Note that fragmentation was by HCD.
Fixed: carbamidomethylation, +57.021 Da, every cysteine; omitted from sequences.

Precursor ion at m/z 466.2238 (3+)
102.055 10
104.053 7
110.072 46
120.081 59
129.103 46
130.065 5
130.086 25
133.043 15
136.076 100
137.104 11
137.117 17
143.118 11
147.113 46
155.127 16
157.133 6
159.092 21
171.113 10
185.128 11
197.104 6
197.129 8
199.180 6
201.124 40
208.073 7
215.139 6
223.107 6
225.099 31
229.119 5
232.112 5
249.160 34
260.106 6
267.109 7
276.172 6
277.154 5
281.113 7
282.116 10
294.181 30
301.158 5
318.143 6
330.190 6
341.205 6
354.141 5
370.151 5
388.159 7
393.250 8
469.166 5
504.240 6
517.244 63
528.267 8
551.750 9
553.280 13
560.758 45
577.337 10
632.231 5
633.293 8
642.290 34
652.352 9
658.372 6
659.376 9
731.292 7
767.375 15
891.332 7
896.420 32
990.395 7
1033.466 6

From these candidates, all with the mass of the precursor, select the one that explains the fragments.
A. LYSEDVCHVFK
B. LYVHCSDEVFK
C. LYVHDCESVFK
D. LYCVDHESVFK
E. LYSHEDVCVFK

LYSHEDVCVFK, option E. The b and y ion matches total 9 for A, 7 for B, 7 for C, 7 for D and 12 for E.

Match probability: 99%
Assigned peaks: 147.11 y(1) | 294.18 y(2) | 393.25 y(3) | 197.13 y(3)++ | 553.28 y(4) | 652.35 y(5) | 767.38 y(6) | 896.42 y(7) | 517.24 y(8)++ | 560.76 y(9)++ | 642.29 y(10)++ | 277.15 b(2) | 129.10 y(1)-H2O | 130.09 y(1)-NH3 | 276.17 y(2)-H2O | 551.75 y(9)-H2O++ | 249.16 a(2) | 197.10 int. SH-CO | 225.10 int. SH | 232.11 int. VC-CO | 260.11 int. VC | 267.11 int. HE | 354.14 int. SHE | 370.15 int. YSH-H2O | 388.16 int. YSH | 469.17 int. SHED | 102.06 immonium E | 110.07 immonium H | 120.08 immonium F | 133.04 immonium C(cam) | 136.08 immonium Y